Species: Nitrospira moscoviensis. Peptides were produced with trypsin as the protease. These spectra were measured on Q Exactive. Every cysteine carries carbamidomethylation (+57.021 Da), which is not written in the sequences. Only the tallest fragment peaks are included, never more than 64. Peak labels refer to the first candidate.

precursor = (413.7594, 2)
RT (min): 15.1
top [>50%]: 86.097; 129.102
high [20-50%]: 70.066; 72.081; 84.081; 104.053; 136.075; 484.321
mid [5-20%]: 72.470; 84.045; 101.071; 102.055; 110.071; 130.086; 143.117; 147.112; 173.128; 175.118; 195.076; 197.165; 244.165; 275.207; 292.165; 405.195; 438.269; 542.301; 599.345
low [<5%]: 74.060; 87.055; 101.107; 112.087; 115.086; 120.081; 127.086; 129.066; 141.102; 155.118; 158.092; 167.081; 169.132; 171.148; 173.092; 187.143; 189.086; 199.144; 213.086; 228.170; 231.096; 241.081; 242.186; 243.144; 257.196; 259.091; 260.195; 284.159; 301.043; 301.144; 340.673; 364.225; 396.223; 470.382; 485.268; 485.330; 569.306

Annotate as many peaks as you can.
175.118 y1; 484.321 y4; 599.345 y5; 364.225 y6 2+; 228.170 b2; 158.092 y1-NH3; 70.066 imm P; 72.081 imm V; 84.081 imm K-NH3; 86.097 imm L/I; 101.107 imm K; 112.087 imm R-NH3

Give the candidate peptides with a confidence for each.
VKDPLVR 0.90